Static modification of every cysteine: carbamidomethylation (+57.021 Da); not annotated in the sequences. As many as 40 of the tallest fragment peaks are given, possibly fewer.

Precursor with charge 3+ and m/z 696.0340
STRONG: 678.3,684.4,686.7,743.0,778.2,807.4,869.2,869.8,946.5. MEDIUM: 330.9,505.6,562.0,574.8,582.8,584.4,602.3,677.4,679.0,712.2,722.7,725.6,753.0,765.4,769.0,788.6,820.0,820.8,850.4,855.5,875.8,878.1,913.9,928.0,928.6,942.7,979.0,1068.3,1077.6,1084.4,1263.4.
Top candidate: AGNLVQESVTENEIATVVGR, tentative, 60%
Ion assignments: 602.3: y6, 712.2: b7, 686.7: b13^2+, 743.0: b14^2+ +I, 778.2: b15^2+ +A, 928.0: b18^2+ +TVV, 584.4: y6-H2O, 679.0: y13-H2O^2+, 677.4: b13-H2O^2+, 820.0: b16-H2O^2+

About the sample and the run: Organism of origin: Trichococcus patagoniensis. Experimental condition: strain: DSM 18806T; material: cells; treatment: growth at 30 °C; extract: French press lysate, in-gel tryptic digest; fraction: gel slice a. Peptides were produced with trypsin as the protease. The measurements used LTQ Orbitrap as the mass spectrometer and CID for fragmentation. Fragment masses are of low resolution, good to about 0.5 m/z.